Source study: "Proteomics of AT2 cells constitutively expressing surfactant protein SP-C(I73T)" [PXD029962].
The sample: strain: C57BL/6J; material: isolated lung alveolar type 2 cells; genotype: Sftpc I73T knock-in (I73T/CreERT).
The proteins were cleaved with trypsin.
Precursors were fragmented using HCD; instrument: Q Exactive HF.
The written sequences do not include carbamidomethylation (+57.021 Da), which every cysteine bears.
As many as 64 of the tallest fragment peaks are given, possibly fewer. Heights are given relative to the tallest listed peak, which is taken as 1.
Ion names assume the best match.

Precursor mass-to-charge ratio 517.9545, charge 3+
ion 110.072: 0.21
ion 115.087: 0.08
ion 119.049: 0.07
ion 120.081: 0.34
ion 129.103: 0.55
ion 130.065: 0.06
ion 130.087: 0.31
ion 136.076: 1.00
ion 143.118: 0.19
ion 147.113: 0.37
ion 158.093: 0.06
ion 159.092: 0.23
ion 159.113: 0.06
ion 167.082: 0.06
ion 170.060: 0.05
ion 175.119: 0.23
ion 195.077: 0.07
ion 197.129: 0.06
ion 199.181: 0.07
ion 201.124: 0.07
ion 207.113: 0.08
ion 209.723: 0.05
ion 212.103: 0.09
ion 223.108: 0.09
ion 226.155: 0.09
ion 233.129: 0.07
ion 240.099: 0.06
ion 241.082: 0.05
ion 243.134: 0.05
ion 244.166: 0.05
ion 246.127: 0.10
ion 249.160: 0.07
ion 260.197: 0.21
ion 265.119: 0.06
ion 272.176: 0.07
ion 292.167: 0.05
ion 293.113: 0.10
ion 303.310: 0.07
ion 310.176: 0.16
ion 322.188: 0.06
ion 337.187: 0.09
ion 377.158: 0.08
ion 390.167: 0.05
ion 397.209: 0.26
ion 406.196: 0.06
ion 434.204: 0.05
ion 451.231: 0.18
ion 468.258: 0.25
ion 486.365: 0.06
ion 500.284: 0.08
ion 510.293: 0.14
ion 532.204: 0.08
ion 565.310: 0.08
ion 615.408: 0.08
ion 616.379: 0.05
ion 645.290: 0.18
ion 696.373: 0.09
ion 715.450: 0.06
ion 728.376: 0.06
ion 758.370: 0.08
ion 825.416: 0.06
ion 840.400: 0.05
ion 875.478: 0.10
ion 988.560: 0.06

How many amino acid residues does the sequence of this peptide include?
12 residues long.

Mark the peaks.
y1-H2O at 129.103; y1-NH3 at 130.087; immonium Y at 136.076; y1 at 147.113; immonium W at 159.092; internal IS at 201.124; internal PN at 212.103; b2 at 226.155; y2-H2O at 292.167; y2 at 310.176; b3-H2O at 322.188; y3 at 397.209; b4-NH3 at 451.231; b4 at 468.258; y4 at 510.293; b5 at 565.310; y5 at 696.373; b6 at 728.376

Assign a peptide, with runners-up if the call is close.
1. KPNQPYKWISYK (90%)

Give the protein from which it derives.
Long-chain-fatty-acid--CoA ligase 5 (Acsl5, Q8JZR0), residues 98 to 109.

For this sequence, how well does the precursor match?
With a calculated m/z of 517.9488, the error comes to +11.0 ppm.

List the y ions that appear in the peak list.
y1, y2, y3, y4 and y5.